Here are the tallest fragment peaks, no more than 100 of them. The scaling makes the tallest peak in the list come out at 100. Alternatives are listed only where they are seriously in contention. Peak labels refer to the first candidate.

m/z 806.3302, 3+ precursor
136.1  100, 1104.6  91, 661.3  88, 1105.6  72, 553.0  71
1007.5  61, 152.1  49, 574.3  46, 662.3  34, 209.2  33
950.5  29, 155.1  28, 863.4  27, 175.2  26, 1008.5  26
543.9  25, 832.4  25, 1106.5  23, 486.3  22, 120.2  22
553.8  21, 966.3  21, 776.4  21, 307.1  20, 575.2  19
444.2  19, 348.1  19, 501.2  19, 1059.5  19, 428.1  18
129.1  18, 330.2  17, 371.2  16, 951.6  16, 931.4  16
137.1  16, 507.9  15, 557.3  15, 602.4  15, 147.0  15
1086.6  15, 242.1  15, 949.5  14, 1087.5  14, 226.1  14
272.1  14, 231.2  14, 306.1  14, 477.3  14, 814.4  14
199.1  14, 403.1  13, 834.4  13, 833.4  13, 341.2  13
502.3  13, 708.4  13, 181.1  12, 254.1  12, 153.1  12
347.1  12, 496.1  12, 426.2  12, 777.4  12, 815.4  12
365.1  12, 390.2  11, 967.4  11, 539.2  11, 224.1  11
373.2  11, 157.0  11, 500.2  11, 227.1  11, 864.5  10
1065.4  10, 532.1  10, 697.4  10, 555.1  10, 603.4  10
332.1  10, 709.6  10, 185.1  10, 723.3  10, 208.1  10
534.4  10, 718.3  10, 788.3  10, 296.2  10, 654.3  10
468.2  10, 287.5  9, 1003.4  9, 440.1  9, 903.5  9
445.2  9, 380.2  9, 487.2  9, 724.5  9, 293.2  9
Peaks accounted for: {"F immonium": 120.2, "y2(2+)": 152.1, "y1": 175.2, "a2": 199.1, "b2-H2O": 209.2, "b3-H2O": 296.2, "y3-NH3": 373.2, "y3": 390.2, "y4": 477.3, "y11(2+)": 553.0, "y5-NH3": 557.3, "y5": 574.3, "y5 M+1": 575.2, "y6": 661.3, "y6 M+1": 662.3, "b7-H2O": 718.3, "y7": 776.4, "y7 M+1": 777.4, "y8": 863.4, "y8 M+1": 864.5, "y9": 950.5, "y9 M+1": 951.6, "b9": 966.3, "b9 M+1": 967.4, "y10": 1007.5, "y10 M+1": 1008.5, "b10": 1065.4, "y11": 1104.6, "y11 M+1": 1105.6}
Sequences that fit:
1. EPSS[Phospho]PGTDDVFTPGSSDSPSSQR (moderate)
2. EPSSPGT[Phospho]DDVFTPGSSDSPSSQR (very low)
3. EPS[Phospho]SPGTDDVFTPGSSDSPSSQR (very low)
Source protein: Sodium/hydrogen exchanger 1 (Slc9a1, Q61165); Location: 773-795; Protein's organism: Mus musculus

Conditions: The sample analysed here came from Mus musculus. Measurements were performed with Orbitrap Fusion Lumos as the instrument. MS2 resolution: low (0.5 m/z tolerance).